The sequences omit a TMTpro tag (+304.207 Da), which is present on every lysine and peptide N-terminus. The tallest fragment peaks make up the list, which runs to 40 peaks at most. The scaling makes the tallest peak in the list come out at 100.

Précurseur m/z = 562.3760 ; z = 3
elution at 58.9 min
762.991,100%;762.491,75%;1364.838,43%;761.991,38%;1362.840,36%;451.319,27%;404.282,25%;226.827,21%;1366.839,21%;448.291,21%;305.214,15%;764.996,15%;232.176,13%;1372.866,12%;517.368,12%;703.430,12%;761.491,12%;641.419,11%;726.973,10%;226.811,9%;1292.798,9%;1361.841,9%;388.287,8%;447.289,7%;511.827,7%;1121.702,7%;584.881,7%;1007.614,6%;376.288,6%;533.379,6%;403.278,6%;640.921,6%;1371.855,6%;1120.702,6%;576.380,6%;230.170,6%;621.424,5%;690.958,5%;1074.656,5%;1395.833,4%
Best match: VLGEVKK
Estimated probability: 0.75
Alternative assignments: VLKDLGK - 0.20
Peak labels (top candidate): y1 = 451.319; b1 = 404.282; whole tag = 305.214; b2 = 517.368; b4 = 703.430; y6 2+ = 641.419; y5 2+ = 584.881; a1 = 376.288

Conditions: Peptides were generated by digestion with trypsin. MS instrument: Orbitrap Fusion Lumos.